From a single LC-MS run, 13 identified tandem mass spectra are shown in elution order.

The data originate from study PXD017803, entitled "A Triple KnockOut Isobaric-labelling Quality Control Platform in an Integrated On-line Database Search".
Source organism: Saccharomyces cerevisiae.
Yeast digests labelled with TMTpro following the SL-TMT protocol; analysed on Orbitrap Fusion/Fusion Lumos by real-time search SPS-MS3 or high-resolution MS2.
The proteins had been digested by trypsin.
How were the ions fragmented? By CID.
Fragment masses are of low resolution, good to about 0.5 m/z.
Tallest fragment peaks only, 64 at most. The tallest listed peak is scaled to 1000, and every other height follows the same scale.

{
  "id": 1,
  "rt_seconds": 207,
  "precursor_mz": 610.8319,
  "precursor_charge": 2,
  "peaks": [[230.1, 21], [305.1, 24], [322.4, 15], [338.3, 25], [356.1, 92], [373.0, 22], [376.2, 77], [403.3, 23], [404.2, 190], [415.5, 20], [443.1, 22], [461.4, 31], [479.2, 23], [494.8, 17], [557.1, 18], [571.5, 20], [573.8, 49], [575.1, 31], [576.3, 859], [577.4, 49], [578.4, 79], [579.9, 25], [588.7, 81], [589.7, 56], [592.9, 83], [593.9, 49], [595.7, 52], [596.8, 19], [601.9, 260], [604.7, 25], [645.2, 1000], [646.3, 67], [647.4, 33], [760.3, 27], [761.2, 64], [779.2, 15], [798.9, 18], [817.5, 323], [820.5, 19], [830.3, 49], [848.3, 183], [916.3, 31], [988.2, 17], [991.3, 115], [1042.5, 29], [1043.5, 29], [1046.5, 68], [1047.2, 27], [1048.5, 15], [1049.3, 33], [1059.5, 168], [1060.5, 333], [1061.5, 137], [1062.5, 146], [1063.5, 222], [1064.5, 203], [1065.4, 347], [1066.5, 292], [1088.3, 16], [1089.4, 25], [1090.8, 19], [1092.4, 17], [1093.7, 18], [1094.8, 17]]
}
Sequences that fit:
1) (itraq8)-VGDANSPTR	firm, 99%
Ion assignments: 356.1 y3-NH3; 376.2 a1; 404.2 b1; 461.4 b2; 576.3 b3; 577.4 b3 iso1; 601.9 precursor-H2O++; 645.2 y6; 646.3 y6 iso1; 647.4 b4; 760.3 y7; 761.2 b5; 817.5 y8; 830.3 b6-H2O; 848.3 b6; 1046.5 b8

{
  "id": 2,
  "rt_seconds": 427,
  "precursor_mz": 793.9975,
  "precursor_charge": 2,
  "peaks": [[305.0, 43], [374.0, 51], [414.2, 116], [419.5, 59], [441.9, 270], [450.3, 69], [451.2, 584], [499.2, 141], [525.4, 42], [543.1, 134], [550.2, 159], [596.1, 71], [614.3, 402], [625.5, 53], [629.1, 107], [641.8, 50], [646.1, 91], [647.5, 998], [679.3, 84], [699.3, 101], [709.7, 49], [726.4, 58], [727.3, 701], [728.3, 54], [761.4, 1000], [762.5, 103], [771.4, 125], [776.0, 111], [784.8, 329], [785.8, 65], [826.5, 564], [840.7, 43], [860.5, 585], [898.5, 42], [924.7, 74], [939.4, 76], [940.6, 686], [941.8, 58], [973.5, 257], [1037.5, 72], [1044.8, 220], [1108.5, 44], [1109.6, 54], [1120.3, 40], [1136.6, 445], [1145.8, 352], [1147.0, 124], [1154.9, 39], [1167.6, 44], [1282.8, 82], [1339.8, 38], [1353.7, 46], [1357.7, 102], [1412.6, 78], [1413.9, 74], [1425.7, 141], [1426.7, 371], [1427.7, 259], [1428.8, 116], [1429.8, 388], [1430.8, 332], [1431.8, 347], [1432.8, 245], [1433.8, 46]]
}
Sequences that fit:
1) (itraq8)-HTAIVNPVK(itraq8)	firm, 99%
Ion assignments: 414.2 a1; 441.9 b1; 451.2 y1; 525.4 b2-H2O; 543.1 b2; 550.2 y2; 596.1 b3-H2O; 614.3 b3; 647.5 y3; 699.3 a4; 727.3 b4; 728.3 b4 iso1; 761.4 y4; 762.5 y4 iso1; 784.8 precursor-H2O++; 826.5 b5; 860.5 y5; 940.6 b6; 973.5 y6; 1037.5 b7; 1044.8 y7; 1108.5 a8; 1136.6 b8; 1145.8 y8

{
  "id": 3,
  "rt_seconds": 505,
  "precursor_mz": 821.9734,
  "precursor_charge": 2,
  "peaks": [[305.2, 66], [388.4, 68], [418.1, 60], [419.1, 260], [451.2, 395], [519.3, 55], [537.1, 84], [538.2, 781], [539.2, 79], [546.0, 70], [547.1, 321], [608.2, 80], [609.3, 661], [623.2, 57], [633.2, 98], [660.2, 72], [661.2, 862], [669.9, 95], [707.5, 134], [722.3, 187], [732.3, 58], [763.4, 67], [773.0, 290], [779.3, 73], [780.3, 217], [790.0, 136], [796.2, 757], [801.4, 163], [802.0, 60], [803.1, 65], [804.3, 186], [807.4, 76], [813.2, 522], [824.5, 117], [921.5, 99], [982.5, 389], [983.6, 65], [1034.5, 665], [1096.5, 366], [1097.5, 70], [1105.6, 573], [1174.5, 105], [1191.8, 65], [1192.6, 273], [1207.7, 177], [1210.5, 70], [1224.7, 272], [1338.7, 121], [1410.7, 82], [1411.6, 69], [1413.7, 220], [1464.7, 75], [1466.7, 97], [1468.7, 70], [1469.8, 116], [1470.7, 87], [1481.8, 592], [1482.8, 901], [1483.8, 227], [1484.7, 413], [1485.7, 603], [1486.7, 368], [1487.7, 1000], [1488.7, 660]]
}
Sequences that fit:
1) (itraq8)-NQNYPLASK(itraq8)	firm, 99%
Ion assignments: 419.1 b1; 451.2 y1; 519.3 a2; 538.2 y2; 539.2 y2 iso1; 547.1 b2; 609.3 y3; 633.2 a3; 661.2 b3; 722.3 y4; 801.4 y5-H2O; 807.4 b4-NH3; 813.2 precursor-H2O++; 824.5 b4; 921.5 b5; 982.5 y6; 983.6 y6 iso1; 1034.5 b6; 1096.5 y7; 1097.5 y7 iso1; 1105.6 b7; 1174.5 b8-H2O; 1192.6 b8; 1207.7 y8-NH3; 1224.7 y8

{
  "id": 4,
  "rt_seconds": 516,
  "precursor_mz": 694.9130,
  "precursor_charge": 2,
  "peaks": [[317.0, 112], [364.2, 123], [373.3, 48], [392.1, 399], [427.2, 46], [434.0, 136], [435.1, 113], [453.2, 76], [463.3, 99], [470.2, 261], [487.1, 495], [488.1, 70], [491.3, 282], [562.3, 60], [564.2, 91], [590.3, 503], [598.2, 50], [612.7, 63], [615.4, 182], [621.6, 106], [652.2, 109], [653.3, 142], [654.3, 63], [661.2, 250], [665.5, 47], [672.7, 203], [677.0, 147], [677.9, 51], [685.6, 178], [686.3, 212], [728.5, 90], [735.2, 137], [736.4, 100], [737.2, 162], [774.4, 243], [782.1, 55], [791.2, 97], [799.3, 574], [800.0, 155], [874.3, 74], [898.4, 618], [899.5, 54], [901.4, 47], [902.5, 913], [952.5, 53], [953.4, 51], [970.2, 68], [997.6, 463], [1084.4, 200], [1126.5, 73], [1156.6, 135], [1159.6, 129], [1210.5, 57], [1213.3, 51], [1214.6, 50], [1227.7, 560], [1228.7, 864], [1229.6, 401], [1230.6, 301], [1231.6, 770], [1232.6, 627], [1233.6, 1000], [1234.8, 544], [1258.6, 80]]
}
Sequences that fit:
1) (itraq8)-SVVALQPGSAR	firm, 99%
Ion assignments: 364.2 a1; 392.1 b1; 463.3 a2; 470.2 y5-NH3; 487.1 y5; 488.1 y5 iso1; 491.3 b2; 562.3 a3; 590.3 b3; 598.2 y6-NH3; 615.4 y6; 661.2 b4; 685.6 precursor-H2O++; 728.5 y7; 774.4 b5; 799.3 y8; 898.4 y9; 899.5 y9 iso1; 902.5 b6; 997.6 y10; 1126.5 b9-NH3; 1214.6 b10

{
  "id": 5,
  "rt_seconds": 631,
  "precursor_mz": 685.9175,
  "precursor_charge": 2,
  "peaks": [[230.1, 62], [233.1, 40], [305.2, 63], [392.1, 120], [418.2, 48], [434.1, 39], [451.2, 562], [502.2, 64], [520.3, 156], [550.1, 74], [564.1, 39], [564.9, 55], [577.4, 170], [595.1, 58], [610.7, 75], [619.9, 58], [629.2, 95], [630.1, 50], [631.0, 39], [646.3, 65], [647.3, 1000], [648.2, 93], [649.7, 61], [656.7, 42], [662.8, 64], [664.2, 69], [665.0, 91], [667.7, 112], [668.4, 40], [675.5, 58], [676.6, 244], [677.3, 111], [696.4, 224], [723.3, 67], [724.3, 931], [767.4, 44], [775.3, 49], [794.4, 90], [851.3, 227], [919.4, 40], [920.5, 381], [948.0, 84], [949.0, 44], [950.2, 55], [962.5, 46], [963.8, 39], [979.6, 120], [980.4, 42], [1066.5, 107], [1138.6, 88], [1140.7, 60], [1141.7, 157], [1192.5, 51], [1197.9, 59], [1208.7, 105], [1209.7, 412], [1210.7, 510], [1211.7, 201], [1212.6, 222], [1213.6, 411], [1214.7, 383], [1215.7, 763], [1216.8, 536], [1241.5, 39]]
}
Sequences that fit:
1) (itraq8)-SQGFPVK(itraq8)	firm, 99%
Ion assignments: 392.1 b1; 451.2 y1; 502.2 b2-H2O; 520.3 b2; 577.4 b3; 647.3 y3; 648.2 y3 iso1; 676.6 precursor-H2O++; 696.4 a4; 724.3 b4; 794.4 y4; 851.3 y5; 920.5 b6; 962.5 y6-NH3; 979.6 y6; 980.4 y6 iso1

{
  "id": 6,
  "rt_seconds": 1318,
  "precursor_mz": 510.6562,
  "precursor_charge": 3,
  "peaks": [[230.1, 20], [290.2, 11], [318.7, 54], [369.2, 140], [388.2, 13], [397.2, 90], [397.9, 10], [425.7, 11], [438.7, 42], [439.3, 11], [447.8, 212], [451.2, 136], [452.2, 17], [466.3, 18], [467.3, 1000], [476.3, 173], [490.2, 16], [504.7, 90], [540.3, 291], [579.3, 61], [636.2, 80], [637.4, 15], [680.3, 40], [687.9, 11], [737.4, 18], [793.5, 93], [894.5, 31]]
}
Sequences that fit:
1) (itraq8)-YVLITGAGK(itraq8)	firm, 99%
Ion assignments: 318.7 y4++; 369.2 y5++; 397.2 b4++; 438.7 b5-H2O++; 447.8 b5++; 451.2 y1; 452.2 y1 iso1; 467.3 b6-H2O++; 476.3 b6++; 504.7 precursor-H2O+++; 540.3 b8++; 579.3 y3; 636.2 y4; 637.4 y4 iso1; 680.3 b3; 737.4 y5; 793.5 b4; 894.5 b5

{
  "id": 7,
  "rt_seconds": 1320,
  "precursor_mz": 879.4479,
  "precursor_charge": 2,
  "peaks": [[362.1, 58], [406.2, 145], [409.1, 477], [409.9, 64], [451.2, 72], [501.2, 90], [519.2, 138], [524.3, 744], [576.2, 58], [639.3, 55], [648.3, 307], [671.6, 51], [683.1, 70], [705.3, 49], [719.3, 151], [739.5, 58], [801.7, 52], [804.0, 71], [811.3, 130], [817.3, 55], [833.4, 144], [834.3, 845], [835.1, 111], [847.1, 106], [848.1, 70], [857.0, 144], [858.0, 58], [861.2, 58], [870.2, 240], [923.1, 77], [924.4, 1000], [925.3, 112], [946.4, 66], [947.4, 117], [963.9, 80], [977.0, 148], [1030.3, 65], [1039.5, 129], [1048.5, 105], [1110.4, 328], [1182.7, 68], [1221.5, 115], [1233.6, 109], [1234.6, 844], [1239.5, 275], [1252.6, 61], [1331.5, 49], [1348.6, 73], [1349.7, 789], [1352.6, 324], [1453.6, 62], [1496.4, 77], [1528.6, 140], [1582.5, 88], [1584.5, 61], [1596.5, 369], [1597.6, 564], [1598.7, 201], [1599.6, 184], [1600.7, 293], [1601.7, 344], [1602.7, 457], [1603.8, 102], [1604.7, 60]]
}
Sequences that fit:
1) (itraq8)-TIEADLTADDFSR	firm, 99%
Ion assignments: 406.2 b1; 409.1 y3; 409.9 y3 iso1; 501.2 b2-H2O; 519.2 b2; 524.3 y4; 639.3 y5; 648.3 b3; 719.3 b4; 811.3 y7; 834.3 b5; 835.1 b5 iso1; 870.2 precursor-H2O++; 924.4 y8; 925.3 y8 iso1; 947.4 b6; 1039.5 y9; 1048.5 b7; 1110.4 y10; 1221.5 y11-H2O; 1234.6 b9; 1239.5 y11; 1331.5 b10-H2O; 1349.7 b10; 1352.6 y12

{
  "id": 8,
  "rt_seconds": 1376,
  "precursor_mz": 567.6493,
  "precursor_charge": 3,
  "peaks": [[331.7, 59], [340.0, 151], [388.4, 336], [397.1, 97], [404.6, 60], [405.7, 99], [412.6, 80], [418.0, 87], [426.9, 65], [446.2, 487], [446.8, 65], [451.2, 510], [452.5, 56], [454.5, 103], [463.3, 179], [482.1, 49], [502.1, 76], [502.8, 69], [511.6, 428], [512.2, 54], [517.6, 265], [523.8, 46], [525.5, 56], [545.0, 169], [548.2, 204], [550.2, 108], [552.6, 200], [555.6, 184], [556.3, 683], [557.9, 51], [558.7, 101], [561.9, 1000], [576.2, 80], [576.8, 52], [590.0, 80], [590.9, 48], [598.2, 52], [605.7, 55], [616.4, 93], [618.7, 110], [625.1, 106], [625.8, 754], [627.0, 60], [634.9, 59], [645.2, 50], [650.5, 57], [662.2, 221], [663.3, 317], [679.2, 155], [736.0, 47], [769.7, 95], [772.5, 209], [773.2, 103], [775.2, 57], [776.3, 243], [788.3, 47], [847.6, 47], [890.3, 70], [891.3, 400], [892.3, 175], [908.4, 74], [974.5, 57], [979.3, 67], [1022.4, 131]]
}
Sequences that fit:
1) (itraq8)-NMLLDMNNK(itraq8)	firm, 99%
Ion assignments: 340.0 y3++; 388.4 b4++; 405.7 y4++; 446.2 b5++; 451.2 y1; 463.3 y5++; 511.6 b6++; 548.2 y2-NH3; 550.2 b2; 561.9 precursor-H2O+++; 576.2 y7++; 625.8 b8++; 645.2 b3-H2O; 662.2 y3-NH3; 663.3 b3; 679.2 y3; 776.3 b4; 891.3 b5; 892.3 b5 iso1; 1022.4 b6

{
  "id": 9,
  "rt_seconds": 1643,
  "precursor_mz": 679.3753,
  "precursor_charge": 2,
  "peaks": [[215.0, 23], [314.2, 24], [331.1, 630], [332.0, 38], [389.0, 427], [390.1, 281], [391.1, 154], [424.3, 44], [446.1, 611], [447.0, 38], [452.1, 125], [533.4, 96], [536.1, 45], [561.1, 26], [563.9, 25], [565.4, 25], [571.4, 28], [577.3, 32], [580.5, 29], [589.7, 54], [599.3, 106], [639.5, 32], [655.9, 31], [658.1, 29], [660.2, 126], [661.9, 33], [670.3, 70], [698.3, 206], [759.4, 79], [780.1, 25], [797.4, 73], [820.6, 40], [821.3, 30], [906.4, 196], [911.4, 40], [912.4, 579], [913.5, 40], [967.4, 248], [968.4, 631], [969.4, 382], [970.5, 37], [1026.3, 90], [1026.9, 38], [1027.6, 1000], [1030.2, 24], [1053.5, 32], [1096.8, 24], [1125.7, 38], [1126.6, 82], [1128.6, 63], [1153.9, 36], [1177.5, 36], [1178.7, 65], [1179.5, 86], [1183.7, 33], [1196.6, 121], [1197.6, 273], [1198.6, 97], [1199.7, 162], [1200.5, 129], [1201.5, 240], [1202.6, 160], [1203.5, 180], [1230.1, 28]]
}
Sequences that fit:
1) (itraq8)-FFVVDDVGR	firm, 99%
Ion assignments: 215.0 y2-NH3; 331.1 y3; 424.3 a1; 446.1 y4; 447.0 y4 iso1; 452.1 b1; 561.1 y5; 571.4 a2; 599.3 b2; 660.2 y6; 698.3 b3; 759.4 y7; 797.4 b4; 906.4 y8; 912.4 b5; 913.5 b5 iso1; 1027.6 b6; 1126.6 b7

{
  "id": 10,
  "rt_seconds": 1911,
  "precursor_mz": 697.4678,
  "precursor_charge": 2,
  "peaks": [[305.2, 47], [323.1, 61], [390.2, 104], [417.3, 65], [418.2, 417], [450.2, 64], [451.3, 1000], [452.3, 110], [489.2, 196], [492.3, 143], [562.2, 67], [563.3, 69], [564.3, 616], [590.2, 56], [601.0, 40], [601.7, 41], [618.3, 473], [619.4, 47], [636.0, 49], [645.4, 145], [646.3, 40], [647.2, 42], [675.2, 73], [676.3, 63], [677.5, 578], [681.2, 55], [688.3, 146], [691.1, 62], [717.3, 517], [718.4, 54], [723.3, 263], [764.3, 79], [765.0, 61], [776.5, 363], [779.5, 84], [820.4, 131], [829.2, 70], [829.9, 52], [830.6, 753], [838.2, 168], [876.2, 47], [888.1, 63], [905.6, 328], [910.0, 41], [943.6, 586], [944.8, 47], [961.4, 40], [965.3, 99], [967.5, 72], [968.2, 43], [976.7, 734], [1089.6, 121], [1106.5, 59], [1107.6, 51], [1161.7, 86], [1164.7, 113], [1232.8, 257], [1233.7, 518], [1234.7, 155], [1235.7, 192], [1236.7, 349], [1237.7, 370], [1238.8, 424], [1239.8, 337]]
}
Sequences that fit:
1) (itraq8)-LAEVLIK(itraq8)	good, 95%
2) (itraq8)-LAEVLLK(itraq8)	speculative, 5%
The I/L forms fit the peaks equally well.
Ion assignments (best match): 390.2 a1; 418.2 b1; 451.3 y1; 452.3 y1 iso1; 489.2 b2; 564.3 y2; 618.3 b3; 619.4 b3 iso1; 677.5 y3; 688.3 precursor-H2O++; 717.3 b4; 718.4 b4 iso1; 776.5 y4; 830.6 b5; 905.6 y5; 943.6 b6; 976.7 y6

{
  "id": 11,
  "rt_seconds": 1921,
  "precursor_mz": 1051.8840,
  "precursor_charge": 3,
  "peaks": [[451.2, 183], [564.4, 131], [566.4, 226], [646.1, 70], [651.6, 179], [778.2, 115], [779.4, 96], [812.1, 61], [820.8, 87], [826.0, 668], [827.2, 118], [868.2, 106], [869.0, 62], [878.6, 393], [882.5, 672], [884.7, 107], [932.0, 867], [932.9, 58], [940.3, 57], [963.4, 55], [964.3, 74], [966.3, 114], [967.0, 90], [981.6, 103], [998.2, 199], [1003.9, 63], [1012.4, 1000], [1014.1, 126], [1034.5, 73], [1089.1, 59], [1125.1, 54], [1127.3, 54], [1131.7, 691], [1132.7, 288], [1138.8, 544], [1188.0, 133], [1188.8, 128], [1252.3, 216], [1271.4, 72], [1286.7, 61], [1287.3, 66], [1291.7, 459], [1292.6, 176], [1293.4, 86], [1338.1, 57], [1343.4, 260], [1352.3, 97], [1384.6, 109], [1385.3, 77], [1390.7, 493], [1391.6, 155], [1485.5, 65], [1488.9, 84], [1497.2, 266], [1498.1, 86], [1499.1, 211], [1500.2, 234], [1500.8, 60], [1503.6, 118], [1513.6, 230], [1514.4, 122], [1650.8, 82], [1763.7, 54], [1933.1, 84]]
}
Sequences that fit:
1) (itraq8)-ENTEGEYSGIEHIVC(cam)PGVVQSIK(itraq8)	firm, 99%
Ion assignments: 451.2 y1; 564.4 y2; 566.4 y8++; 778.2 b4; 812.1 y12-H2O++; 820.8 y12++; 826.0 b12++; 878.6 y5; 882.5 b13++; 932.0 b14++; 964.3 b6; 1012.4 b15++; 1014.1 y16++; 1034.5 y7; 1089.1 b17++; 1127.3 b7; 1131.7 y8; 1132.7 y8 iso1; 1138.8 b18++; 1188.0 b19++; 1188.8 y19++; 1252.3 b20++; 1271.4 b9; 1286.7 b21-H2O++; 1291.7 y9; 1292.6 y9 iso1; 1343.4 b22-H2O++; 1352.3 b22++; 1384.6 b10; 1390.7 y10; 1391.6 y10 iso1; 1513.6 b11; 1650.8 b12; 1763.7 b13

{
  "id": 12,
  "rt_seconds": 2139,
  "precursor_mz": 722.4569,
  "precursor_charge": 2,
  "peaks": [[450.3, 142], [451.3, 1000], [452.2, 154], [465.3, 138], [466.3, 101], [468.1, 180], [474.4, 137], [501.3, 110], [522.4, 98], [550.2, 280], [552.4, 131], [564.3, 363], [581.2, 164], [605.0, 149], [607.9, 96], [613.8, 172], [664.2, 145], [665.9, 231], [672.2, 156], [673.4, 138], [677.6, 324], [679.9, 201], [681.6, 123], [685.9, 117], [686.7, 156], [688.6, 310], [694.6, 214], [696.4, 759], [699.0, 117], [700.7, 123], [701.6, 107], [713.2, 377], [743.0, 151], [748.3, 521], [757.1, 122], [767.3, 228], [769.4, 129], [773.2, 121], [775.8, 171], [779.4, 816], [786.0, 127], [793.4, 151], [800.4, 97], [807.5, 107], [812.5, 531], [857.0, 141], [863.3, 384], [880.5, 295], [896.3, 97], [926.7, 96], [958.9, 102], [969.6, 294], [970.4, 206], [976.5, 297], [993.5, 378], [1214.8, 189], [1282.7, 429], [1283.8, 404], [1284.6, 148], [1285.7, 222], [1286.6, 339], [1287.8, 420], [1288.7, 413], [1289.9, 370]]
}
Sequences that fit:
1) (itraq8)-YLDALLK(itraq8)	firm, 98%
Ion assignments: 451.3 y1; 452.2 y1 iso1; 468.1 b1; 564.3 y2; 581.2 b2; 677.6 y3; 696.4 b3; 713.2 precursor-H2O++; 748.3 y4; 767.3 b4; 863.3 y5; 880.5 b5; 976.5 y6; 993.5 b6

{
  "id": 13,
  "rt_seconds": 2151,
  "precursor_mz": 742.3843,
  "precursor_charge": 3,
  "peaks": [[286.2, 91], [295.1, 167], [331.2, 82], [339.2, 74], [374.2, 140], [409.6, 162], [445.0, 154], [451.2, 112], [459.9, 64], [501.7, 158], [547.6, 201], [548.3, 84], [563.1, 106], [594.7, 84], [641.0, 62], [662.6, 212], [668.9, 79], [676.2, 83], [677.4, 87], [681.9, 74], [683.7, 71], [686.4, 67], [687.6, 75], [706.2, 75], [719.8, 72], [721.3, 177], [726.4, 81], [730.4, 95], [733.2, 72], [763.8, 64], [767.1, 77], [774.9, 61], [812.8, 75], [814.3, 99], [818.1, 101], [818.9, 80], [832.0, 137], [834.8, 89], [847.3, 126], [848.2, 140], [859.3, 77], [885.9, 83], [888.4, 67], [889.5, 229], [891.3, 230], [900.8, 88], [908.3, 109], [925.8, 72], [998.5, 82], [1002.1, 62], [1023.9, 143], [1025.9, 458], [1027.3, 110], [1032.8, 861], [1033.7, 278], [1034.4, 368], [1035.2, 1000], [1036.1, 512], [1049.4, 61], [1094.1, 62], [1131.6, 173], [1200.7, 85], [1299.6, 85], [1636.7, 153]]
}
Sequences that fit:
1) (itraq8)-EEIAAALESVGFDEERR	firm, 99%
Ion assignments: 295.1 y4++; 331.2 y2; 374.2 b4++; 409.6 b5++; 547.6 y9++; 563.1 b2; 668.9 y11++; 676.2 b3; 686.4 y5-H2O; 832.0 y15++; 889.5 b6; 891.3 y7-NH3; 908.3 y7; 1025.9 b16++; 1131.6 b8; 1200.7 b9-H2O; 1299.6 b10-H2O; 1636.7 b13